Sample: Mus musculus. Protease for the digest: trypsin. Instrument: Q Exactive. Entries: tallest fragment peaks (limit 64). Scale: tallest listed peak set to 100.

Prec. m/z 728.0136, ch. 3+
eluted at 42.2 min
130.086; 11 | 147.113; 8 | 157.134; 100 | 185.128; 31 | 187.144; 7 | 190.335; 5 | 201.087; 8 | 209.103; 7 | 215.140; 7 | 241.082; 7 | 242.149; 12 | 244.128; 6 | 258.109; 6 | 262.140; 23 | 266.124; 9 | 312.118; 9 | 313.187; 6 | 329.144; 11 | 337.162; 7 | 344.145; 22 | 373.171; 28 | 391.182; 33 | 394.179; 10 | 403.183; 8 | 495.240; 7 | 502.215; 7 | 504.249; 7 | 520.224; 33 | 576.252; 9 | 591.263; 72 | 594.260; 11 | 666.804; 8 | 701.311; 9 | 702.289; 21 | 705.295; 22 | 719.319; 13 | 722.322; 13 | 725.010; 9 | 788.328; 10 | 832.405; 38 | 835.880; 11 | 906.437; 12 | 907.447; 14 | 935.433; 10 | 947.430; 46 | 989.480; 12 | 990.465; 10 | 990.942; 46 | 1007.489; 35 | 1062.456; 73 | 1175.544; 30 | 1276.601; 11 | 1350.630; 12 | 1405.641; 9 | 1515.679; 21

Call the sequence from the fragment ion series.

The 3+ precursor ion, m/z 728.0136, has neutral mass 2181.019 Da.

Here is the y series, read from the C-terminus and starting from water plus a proton (19.018):
y1 147.113: +128.095 = K
y2 262.140: +115.027 = D
y3 391.182: +129.042 = E
y4 520.224: +129.042 = E
y5 591.263: +71.039 = A
y6 719.319: +128.056 = Q
y7 832.405: +113.086 = L/I
y8 947.430: +115.025 = D
y9 1062.456: +115.026 = D
y10 1175.544: +113.088 = L/I
y11 1276.601: +101.057 = T
End of the y ladder to MH+: 905.43 = an unread stretch

b series, N-terminal end first, starting from the mass of a proton (1.007):
b2 185.128: +184.121 = a gap consistent with A + L/I
b3 313.187: +128.059 = Q
b(n) 906.437: +593.250 = an unread stretch
b(n) 1007.489: +101.052 = T
b(n) 1350.630: +343.141 = an unread stretch

From these steps alone: [gap 184.121]Q[gap 593.250]TLDDLQAEEDK. L is written for L/I.

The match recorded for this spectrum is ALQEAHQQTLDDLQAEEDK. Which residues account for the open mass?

AL accounts for the 184.121 gap (calc. 184.121).
EAHQQ accounts for the 593.250 gap (calc. 593.256).
Peptide mass: 2181.019 Da (calculated).

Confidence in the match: near certain
Fragment matches:
* 147.11 = y1
* 262.14 = y2
* 391.18 = y3
* 520.22 = y4
* 591.26 = y5
* 719.32 = y6
* 832.41 = y7
* 947.43 = y8
* 1062.46 = y9
* 1175.54 = y10
* 1276.60 = y11
* 935.43 = y16++
* 185.13 = b2
* 313.19 = b3
* 906.44 = b8
* 1007.49 = b9
* 504.25 = b9++
* 1350.63 = b12
* 130.09 = y1-NH3
* 244.13 = y2-H2O
* 373.17 = y3-H2O
* 502.22 = y4-H2O
* 701.31 = y6-H2O
* 702.29 = y6-NH3
* 1515.68 = y13-NH3
* 990.94 = y17-NH3++
* 989.48 = b9-H2O
* 990.47 = b9-NH3
* 495.24 = b9-H2O++
* 157.13 = a2
* 187.14 = int(TL-CO)
* 201.09 = int(EA)
* 209.10 = int(AH)
* 215.14 = int(TL)
* 242.15 = int(LQ)
* 258.11 = int(QE)
* 266.12 = int(HQ)
* 329.14 = int(QEA)
* 337.16 = int(AHQ)
* 344.15 = int(LDD)
* 907.45 = b8 isotope